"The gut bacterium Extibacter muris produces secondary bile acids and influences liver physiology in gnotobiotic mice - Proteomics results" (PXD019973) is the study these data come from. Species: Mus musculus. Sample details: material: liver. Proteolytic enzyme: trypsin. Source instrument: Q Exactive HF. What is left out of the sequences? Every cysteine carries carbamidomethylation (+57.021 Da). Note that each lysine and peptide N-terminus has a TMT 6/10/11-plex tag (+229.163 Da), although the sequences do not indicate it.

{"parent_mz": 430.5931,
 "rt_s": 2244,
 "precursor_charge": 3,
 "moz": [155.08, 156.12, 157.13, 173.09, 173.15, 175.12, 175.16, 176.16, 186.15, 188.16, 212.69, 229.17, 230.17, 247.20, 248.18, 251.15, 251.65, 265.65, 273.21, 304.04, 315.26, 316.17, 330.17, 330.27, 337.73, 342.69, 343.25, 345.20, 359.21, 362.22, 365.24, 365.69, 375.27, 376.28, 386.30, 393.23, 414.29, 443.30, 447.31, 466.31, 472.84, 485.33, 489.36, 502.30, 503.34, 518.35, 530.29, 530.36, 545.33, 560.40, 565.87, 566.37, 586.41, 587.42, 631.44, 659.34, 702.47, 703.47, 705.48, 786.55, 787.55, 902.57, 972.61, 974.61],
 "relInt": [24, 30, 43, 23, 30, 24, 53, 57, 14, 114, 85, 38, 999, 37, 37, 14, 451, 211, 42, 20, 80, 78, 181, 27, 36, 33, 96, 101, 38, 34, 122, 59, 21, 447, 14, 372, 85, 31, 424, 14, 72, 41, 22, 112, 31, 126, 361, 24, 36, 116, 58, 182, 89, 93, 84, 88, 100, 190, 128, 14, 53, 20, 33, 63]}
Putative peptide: YHEALAK
Confidence: 99%
Modifications: only the fixed ones; Theoretical neutral mass: 1288.7545 Da; Error: +2.3 ppm; Share of listed intensity explained: 53%; Observed mass: 1288.757 Da; Order not shown by the fragments: none
Marked peaks:
- tag ion, 230.17
- y1, 376.28
- y2, 447.31
- b1, 393.23
- b2, 530.29
- b2^2+, 265.65
- b3^2+, 330.17
- a1, 365.24
- y3, 560.40
- a2, 502.30
- b3, 659.34
- y4, 631.44
- b4^2+, 365.69